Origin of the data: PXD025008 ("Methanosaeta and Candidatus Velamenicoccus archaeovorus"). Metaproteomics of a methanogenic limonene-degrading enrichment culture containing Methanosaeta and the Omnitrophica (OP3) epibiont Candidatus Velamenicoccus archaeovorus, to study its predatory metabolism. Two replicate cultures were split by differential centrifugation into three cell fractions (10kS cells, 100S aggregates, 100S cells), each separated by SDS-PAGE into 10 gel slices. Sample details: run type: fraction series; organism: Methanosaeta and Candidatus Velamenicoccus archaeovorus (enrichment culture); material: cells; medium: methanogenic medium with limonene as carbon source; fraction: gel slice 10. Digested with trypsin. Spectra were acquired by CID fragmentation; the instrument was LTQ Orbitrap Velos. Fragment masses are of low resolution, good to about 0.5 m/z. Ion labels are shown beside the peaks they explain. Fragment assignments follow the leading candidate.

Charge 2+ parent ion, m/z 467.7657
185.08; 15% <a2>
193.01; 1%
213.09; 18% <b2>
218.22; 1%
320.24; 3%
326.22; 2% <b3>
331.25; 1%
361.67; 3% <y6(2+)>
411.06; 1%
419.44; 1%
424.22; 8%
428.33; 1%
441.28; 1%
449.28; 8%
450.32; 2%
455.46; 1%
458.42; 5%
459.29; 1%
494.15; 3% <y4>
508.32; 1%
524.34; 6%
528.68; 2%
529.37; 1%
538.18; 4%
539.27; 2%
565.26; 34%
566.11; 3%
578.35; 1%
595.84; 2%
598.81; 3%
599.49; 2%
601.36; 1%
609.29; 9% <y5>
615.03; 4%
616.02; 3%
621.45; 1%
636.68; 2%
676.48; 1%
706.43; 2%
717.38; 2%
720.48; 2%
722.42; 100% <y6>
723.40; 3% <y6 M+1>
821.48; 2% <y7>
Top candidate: LVIDFEAK, confident, 98%
Mods: none
Chemical formula: C44H71N9O13
Monoisotopic mass: 933.5171 Da
Intensity explained: 57%
Backbone bonds with an ion: 4 of 7
Observed mass: 933.517 Da